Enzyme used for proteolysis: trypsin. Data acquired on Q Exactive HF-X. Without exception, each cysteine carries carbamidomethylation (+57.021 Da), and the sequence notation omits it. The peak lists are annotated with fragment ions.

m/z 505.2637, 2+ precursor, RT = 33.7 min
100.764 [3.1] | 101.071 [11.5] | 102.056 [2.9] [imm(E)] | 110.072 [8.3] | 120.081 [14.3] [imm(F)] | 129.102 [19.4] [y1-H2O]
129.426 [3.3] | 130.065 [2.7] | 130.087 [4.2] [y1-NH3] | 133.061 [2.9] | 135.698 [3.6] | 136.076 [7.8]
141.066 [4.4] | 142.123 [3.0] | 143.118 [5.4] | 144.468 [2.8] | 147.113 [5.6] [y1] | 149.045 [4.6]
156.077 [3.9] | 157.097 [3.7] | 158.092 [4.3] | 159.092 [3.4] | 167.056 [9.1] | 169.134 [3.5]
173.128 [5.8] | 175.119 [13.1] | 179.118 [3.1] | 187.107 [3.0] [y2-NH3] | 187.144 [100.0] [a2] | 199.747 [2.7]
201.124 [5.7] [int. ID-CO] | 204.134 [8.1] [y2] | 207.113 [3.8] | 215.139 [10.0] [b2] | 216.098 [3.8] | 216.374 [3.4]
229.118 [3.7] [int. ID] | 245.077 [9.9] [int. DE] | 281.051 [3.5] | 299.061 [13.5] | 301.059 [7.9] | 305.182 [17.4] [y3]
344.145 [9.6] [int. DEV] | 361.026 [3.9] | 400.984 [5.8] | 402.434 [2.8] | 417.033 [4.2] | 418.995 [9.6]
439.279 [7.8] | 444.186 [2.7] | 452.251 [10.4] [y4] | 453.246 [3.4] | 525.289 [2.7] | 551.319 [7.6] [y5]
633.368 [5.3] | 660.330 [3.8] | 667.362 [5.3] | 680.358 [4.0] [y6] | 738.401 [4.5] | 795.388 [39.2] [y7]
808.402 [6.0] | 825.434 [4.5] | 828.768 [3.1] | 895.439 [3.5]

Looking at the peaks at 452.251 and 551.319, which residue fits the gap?
Subtraction gives 99.068, which matches the residue mass of valine (V) (99.068).

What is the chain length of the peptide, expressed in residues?
Number of residues: 9.

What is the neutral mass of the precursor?
From (m/z − 1.00728) × 2 we get 1008.513 Da.

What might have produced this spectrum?
TIDEVFTGK [0.99]

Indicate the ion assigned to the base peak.
The ion observed at m/z 187.144 is a2. It represents the first 2 residues (TI), charge 1+, minus CO.

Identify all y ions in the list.
y1, y2, y3, y4, y5, y6 and y7.